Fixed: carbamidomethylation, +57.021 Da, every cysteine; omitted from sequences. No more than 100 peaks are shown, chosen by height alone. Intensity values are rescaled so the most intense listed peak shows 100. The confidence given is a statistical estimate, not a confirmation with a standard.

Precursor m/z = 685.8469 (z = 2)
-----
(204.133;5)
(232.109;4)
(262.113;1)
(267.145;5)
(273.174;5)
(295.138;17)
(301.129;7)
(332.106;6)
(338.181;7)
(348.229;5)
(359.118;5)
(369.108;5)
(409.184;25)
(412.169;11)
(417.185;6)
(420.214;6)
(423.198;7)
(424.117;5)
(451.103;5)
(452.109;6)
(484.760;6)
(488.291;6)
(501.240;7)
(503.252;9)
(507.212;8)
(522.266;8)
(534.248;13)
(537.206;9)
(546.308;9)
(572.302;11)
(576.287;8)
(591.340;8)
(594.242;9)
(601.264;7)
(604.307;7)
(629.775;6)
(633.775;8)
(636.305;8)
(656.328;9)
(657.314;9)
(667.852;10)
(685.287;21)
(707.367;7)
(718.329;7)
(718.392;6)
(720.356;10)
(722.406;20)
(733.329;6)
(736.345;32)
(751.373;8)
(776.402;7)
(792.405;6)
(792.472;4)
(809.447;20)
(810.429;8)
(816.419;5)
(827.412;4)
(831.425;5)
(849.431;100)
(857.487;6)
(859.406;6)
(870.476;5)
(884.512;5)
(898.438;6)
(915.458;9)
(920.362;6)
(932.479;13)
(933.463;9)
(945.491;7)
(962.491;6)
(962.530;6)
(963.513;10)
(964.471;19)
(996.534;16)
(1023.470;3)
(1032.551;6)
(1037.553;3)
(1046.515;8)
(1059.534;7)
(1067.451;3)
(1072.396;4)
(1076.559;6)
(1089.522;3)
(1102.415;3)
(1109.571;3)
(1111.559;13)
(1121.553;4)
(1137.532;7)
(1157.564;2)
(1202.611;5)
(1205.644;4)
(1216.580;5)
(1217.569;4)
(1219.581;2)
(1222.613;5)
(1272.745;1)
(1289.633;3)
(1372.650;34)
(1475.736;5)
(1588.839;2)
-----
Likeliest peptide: FFNILTTNTDGK
Reliability: 99%
Elemental formula: C62H95N15O20
Mass error: -6.2 ppm
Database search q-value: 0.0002
From protein: Gamma-glutamyl hydrolase (Ggh, Q9Z0L8)
Species: Mus musculus
Measured neutral mass: 1369.679 Da
Residues whose order the peaks leave open: T9-D10, G11-K12
Interpreted peaks: 204.133 y2+, 267.145 a2+, 295.138 b2+, 409.184 b3+, 420.214 y4+, 522.266 b4+, 534.248 y5+, 718.329 y7-H2O+, 718.392 b6-H2O+, 736.345 y7+, 831.425 y8-H2O+, 849.431 y8+, 933.463 b8-H2O+, 945.491 y9-NH3+, 962.530 y9+, 1059.534 y10-NH3+, 1076.559 y10+

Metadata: Species: Mus musculus. Recorded for this sample: material: sperm from caudal epididymis; time: 8 weeks old; multiplexed genotypes: Tmem232 knockout and wild type. For digestion, trypsin was used. Spectrometer: timsTOF Pro. Where isotope peaks gave a fragment's charge, it was converted to its singly charged m/z.